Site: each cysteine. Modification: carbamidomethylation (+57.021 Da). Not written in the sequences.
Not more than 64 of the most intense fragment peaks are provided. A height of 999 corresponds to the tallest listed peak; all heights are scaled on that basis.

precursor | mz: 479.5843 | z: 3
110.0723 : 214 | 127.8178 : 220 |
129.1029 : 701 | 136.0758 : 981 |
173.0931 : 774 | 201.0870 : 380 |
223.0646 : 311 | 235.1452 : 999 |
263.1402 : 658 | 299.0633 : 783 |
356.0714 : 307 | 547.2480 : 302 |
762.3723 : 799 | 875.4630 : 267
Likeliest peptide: AEVYVLSKEEGGR
Assignment confidence: 90%
Modifications: none
Elemental formula: C62H101N17O22
Calculated mass: 1435.7307 Da
Mass error: +0.3 ppm
Intensity explained: 67%
Bonds covered: 4 of 12
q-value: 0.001
From protein: Elongation factor Tu (tuf, P33166)
Protein's organism: Bacillus subtilis
Precursor neutral mass: 1435.731 Da
Stretches of unproven order: A1-E2, V3-V5, S7-K8, E9-R13
Interpreted peaks:
imm Y: 136.0758
a2: 173.0931
b2: 201.0870
int(VY-CO): 235.1452
int(VY): 263.1402
y5: 547.2480
y7: 762.3723
y8: 875.4630

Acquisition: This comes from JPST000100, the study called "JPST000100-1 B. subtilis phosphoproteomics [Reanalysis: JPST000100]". Sample from Bacillus subtilis. Conditions of this sample: extract: phosphopeptide enrichment. Proteolytic enzyme: trypsin. These spectra were measured on TripleTOF 5600.